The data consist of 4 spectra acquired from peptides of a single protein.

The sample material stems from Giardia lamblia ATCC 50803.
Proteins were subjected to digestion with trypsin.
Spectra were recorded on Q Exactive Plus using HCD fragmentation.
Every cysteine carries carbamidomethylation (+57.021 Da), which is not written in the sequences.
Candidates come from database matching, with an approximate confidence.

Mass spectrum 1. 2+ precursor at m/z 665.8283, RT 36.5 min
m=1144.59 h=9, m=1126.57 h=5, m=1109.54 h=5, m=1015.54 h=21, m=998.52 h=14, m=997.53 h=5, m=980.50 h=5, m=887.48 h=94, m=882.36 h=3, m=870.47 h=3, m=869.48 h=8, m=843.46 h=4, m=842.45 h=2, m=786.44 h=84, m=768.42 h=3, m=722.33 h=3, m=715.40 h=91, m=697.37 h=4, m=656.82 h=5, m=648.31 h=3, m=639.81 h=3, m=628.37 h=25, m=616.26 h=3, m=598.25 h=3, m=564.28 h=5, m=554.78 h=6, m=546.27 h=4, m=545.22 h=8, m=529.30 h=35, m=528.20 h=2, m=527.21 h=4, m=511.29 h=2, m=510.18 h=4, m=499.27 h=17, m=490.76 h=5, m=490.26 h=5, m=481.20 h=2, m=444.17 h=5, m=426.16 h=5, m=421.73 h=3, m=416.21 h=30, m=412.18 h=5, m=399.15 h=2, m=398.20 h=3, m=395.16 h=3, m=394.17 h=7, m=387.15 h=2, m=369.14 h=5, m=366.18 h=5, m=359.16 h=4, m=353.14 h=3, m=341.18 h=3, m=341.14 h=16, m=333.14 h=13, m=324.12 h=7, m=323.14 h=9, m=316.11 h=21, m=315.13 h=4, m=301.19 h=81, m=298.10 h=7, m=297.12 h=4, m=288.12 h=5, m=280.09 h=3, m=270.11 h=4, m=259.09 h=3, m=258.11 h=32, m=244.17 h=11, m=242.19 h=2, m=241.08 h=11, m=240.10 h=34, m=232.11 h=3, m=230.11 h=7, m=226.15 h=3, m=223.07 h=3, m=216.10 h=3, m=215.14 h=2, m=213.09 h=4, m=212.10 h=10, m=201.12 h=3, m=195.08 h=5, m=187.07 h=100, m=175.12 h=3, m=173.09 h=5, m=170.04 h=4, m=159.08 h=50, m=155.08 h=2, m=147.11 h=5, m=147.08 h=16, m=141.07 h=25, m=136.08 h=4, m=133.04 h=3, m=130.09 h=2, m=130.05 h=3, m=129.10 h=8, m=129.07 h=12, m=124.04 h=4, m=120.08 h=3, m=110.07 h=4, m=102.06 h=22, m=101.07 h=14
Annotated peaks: y1 (147.11), y2 (244.17), y3 (301.19), y4 (416.21), y5 (529.30), y6 (628.37), y7 (715.40), y8 (786.44), y9 (887.48), y10 (1015.54), y11 (1144.59), b2 (187.07), b3 (316.11), b4 (444.17), b5 (545.22), b6 (616.26), y1-H2O (129.10), y1-NH3 (130.09), y2-H2O (226.15), y4-H2O (398.20), y5-H2O (511.29), y8-H2O (768.42), y9-H2O (869.48), y10-H2O (997.53), y10-NH3 (998.52), y10-H2O++ (499.27), y11-H2O (1126.57), y11-NH3++ (564.28), b3-H2O (298.10), b4-H2O (426.16), b5-H2O (527.21), b5-NH3 (528.20), b6-H2O (598.25), a2 (159.08), a3 (288.12), prec-H2O++ (656.82), internal GP (155.08), internal TA (173.09), internal QT-H2O (212.10), internal QT (230.11), internal EQ-H2O (240.10), internal EE-H2O (241.08), internal EQ (258.11), internal EE (259.09), internal DGP (270.11), internal EQT-H2O (341.14), internal EQT (359.16), internal EEQ-H2O (369.14), internal EEQ (387.15), immonium Q (101.07), immonium E (102.06)
Top candidate: GEEQTASVIDGPK, probability 99%

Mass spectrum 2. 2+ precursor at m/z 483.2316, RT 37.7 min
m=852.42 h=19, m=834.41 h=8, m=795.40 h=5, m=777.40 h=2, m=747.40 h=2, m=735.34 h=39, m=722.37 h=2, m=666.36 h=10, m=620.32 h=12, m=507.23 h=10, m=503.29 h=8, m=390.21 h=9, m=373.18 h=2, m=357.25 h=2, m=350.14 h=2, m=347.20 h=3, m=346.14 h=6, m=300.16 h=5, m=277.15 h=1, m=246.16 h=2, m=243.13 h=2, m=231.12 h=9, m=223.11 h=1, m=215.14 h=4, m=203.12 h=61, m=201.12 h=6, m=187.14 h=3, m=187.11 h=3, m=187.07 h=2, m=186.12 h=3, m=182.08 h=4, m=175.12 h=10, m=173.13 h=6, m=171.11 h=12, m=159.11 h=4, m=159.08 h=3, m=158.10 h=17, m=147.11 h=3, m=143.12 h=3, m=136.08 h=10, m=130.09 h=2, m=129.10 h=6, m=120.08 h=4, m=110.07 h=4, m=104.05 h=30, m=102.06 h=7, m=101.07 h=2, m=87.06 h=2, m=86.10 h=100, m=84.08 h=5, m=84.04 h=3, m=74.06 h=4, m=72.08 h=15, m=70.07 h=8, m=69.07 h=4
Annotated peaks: y1 (175.12), y2 (246.16), y3 (347.20), y4 (507.23), y5 (620.32), y6 (735.34), y7 (834.41), b2 (231.12), b3 (346.14), a2 (203.12), immonium V (72.08), immonium T (74.06), immonium L/I (86.10), immonium M (104.05)
Top candidate: MVDICTAR, probability 99%

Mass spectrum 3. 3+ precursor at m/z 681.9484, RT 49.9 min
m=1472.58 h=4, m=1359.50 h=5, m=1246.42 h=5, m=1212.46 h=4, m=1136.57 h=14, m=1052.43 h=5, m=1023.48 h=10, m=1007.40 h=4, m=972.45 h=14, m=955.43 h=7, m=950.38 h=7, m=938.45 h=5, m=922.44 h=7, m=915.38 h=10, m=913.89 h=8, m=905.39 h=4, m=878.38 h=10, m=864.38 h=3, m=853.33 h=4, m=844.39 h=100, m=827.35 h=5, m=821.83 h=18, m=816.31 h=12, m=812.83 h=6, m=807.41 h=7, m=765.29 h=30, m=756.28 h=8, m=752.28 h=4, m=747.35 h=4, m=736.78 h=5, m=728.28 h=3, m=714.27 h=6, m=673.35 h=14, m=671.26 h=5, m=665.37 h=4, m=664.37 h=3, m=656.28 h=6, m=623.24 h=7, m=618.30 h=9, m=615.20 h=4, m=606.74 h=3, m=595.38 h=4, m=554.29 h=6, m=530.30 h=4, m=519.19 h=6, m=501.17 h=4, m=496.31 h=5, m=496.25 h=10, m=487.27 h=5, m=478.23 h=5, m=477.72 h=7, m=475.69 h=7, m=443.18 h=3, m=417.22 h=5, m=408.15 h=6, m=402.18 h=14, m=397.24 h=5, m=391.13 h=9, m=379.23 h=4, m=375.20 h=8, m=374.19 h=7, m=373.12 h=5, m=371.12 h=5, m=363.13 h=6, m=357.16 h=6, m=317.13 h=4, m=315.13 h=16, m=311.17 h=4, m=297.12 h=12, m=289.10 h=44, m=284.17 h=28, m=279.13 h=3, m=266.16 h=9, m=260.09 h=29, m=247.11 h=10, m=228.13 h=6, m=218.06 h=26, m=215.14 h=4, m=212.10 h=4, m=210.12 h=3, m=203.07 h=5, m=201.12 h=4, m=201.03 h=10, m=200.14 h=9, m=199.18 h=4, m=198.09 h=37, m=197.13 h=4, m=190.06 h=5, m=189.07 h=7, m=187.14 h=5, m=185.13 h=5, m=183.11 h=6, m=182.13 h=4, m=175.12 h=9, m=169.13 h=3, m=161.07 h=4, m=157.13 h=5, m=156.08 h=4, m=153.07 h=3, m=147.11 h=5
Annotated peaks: y1 (147.11), y2 (284.17), y4 (496.25), y5 (656.28), y6 (816.31), y7 (915.38), y8 (1052.43), y9 (1212.46), y9++ (606.74), y10++ (671.26), y11++ (736.78), y12++ (765.29), y13++ (821.83), y14++ (878.38), y15++ (913.89), b2 (218.06), b3 (289.10), b4 (402.18), y2-H2O (266.16), y12-H2O++ (756.28), y13-H2O++ (812.83), y15-NH3++ (905.39), a2 (190.06), a4 (374.19), internal CPD (373.12)
Top candidate: GCALLGMECHVCCPDHK, probability 99%
Probable second peptide in the scan: QVLTDNYINQR [z=2] - y1 (175.12), b2 (228.13), y3 (417.22), y4 (530.30), y6 (807.41), y7 (922.44), y8 (1023.48), y9 (1136.57)

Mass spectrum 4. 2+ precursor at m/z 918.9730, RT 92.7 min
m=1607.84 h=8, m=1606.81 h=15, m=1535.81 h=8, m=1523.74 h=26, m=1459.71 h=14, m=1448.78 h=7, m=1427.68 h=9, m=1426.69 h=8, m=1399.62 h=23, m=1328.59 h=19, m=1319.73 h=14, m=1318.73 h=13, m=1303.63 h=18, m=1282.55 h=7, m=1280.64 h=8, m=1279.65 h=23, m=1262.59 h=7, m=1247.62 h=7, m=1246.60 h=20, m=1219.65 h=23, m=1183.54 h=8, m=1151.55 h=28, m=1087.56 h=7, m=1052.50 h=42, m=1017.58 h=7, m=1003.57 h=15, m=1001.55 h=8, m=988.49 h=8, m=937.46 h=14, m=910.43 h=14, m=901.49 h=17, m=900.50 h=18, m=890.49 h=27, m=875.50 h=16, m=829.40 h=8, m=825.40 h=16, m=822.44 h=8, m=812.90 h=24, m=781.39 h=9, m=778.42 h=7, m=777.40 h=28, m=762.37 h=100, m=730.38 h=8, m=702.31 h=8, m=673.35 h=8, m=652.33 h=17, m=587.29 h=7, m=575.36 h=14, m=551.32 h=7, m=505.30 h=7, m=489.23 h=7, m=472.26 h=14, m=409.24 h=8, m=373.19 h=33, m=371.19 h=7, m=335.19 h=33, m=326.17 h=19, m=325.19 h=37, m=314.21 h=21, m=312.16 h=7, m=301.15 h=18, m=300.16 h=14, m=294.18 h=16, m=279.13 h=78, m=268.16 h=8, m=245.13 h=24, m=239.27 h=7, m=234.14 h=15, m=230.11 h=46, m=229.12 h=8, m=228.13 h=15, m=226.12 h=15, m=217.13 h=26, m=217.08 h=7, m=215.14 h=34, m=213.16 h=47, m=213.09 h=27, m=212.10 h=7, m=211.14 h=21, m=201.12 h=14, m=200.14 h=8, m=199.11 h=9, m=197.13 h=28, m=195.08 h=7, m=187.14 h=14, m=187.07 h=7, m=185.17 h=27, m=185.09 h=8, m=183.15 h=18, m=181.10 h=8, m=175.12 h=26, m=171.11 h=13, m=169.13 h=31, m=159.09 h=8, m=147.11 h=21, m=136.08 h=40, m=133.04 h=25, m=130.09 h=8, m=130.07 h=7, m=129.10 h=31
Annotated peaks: y1 (147.11), y2 (234.14), y3 (335.19), y5 (505.30), y6 (652.33), y8 (822.44), y9 (937.46), y10 (1052.50), y11 (1151.55), y13 (1426.69), y14 (1523.74), y14++ (762.37), y15++ (812.90), b2 (213.16), b3 (314.21), y1-H2O (129.10), y1-NH3 (130.09), y10-CH4SO (988.49), y11-CH4SO (1087.56), y12-NH3 (1262.59), y14-CH4SO++ (730.38), a2 (185.17), internal PFQ (373.19), internal PFQV (472.26), internal PFQVD (587.29), internal PFQVDD (702.31), y13 M+1 (1427.68)
Top candidate: VLTPFQVDDAVM(+15.99)AVTSK, probability 99%

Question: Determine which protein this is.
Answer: ornithine carbamoyltransferase (GL50803_0010311, E2RTT6, Giardia intestinalis).

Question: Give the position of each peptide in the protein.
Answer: MVDICTAR (99-106), GCALLGMECHVCCPDHK (180-196), VLTPFQVDDAVMAVTSK (258-274), GEEQTASVIDGPK (287-299).

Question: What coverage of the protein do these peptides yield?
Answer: The covered part amounts to 55 of 327 residues (17%).